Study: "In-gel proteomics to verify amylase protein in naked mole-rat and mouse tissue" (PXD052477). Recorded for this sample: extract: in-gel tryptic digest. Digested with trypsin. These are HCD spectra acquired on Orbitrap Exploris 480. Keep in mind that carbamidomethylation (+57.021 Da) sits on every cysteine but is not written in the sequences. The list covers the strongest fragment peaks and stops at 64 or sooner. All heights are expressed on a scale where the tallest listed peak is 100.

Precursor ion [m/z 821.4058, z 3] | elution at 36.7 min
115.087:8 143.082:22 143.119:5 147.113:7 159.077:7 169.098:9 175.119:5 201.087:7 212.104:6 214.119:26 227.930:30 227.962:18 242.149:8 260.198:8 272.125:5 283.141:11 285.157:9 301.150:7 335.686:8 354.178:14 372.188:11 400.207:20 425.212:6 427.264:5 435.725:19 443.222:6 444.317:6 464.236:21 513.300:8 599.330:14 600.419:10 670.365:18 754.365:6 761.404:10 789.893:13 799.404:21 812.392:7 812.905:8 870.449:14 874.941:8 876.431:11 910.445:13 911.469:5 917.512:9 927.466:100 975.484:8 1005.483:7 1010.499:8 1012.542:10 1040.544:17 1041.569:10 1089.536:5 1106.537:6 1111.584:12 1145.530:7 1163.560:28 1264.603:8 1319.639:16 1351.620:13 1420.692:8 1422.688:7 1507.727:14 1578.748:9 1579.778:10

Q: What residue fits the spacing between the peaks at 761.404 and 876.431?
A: With a residue mass of 115.027, aspartate (D) matches the gap of 115.027.

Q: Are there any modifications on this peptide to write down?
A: No modifications to list.

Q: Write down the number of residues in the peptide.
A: The peptide has 26 residues.

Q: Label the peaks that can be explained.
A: 147.113: y1 +K, 260.198: y2 +L, 444.317: y4 +AL, 761.404: y7 +SDD, 876.431: y8 +D, 1005.483: y9 +E, 1106.537: y10 +T, 1163.560: y11 +G, 1264.603: y12 +T, 1351.620: y13 +S, 599.330: b7, 670.365: b8 +A, 335.686: b8²⁺, 799.404: b9 +E, 400.207: b9²⁺, 870.449: b10 +A, 435.725: b10²⁺, 927.466: b11 +G, 464.236: b11²⁺, 1040.544: b12 +I, 1111.584: b13 +A, 1145.530: y11-H2O, 910.445: b11-NH3, 115.087: AA-CO internal, 143.082: AA internal, 159.077: AS internal, 201.087: AE internal, 214.119: AAA internal, 242.149: AGI internal, 272.125: AAE internal, 285.157: AAAA internal, 301.150: AAAS internal

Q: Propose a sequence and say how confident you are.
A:
1. RAAAASAAEAGIASTGTEDSDDALLK: confident

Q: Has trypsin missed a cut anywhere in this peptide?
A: Missed cleavage count: 1; located after R1.

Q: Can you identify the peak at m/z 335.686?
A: m/z 335.686 is assigned as b8²⁺, that is, the first 8 residues (RAAAASAA), charge 2+.

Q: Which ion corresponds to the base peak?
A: The m/z 927.466 peak is b11, meaning the first 11 residues (RAAAASAAEAG), charge 1+.